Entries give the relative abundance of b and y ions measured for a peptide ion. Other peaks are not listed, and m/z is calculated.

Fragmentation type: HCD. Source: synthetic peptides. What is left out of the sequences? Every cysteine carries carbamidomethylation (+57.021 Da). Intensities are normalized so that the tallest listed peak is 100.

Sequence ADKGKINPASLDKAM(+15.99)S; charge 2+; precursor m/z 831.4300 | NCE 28
738.398 <100> y14 2+
727.410 <58> b7
935.450 <57> y9
705.391 <55> b14 2+
778.909 <45> b15 2+
1049.493 <36> y10
674.350 <29> y13 2+
500.283 <25> b5
452.217 <24> y4
767.360 <23> y7
1095.616 <19> b11
669.872 <19> b13 2+
895.500 <18> b9
1210.643 <18> b12
324.122 <15> y3
1162.577 <13> y11
680.328 <13> y6
315.166 <12> b3
253.085 <11> y2
567.244 <10> y5

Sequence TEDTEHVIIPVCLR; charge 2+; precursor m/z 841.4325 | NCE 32
870.523 <100> y7
644.355 <86> y5
969.591 <53> y8
713.274 <45> b6
757.439 <44> y6
812.342 <38> b7
925.426 <25> b8
1106.650 <24> y9
175.119 <15> y1
1038.510 <15> b9
553.829 <13> y9 2+
346.124 <8> b3
231.098 <8> b2
726.387 <8> y12 2+
576.215 <6> b5
1235.693 <5> y10
447.172 <5> b4
448.234 <4> y3
668.874 <3> y11 2+
288.203 <3> y2
1336.741 <2> y11
1451.767 <2> y12
618.350 <2> y10 2+

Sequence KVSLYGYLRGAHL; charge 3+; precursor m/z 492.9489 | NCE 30
625.338 <100> y11 2+
674.872 <43> y12 2+
525.280 <33> y9 2+
886.489 <17> y8
604.843 <16> b11 2+
673.372 <16> b12 2+
1049.553 <14> y9
581.822 <13> y10 2+
269.161 <10> y2
443.748 <7> y8 2+
228.171 <7> b2
132.102 <7> y1
666.405 <6> y6
829.468 <4> y7
553.320 <4> y5
591.350 <3> b5
397.219 <3> y4
428.287 <2> b4
1162.637 <1> y10
415.238 <1> y7 2+
648.372 <1> b6
315.203 <1> b3
1249.669 <1> y11
340.198 <1> y3
1208.679 <1> b11
811.435 <1> b7
333.706 <1> y6 2+

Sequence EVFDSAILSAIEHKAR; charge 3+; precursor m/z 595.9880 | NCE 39
911.506 <100> y8
1024.590 <74> y9
511.310 <45> y4
640.353 <39> y5
824.474 <37> y7
753.437 <30> y6
175.119 <30> y1
456.257 <29> y8 2+
512.799 <26> y9 2+
229.118 <24> b2
374.251 <17> y3
1137.674 <14> y10
246.156 <13> y2
412.741 <11> y7 2+
569.341 <10> y10 2+
779.423 <6> y14 2+
377.222 <6> y6 2+
256.159 <6> y4 2+
648.375 <5> y12 2+
705.889 <5> y13 2+
604.859 <4> y11 2+
320.680 <3> y5 2+
1208.711 <2> y11
1295.743 <2> y12
770.904 <2> b14 2+
376.187 <2> b3

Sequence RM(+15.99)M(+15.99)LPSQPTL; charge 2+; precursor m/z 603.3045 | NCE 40
330.202 <100> y3
564.263 <88> b4
233.150 <72> y2
876.407 <51> b7
451.179 <41> b3
132.102 <9> y1
304.144 <7> b2
331.162 <5> b5 2+
661.316 <2> b5
642.346 <2> y6
374.678 <2> b6 2+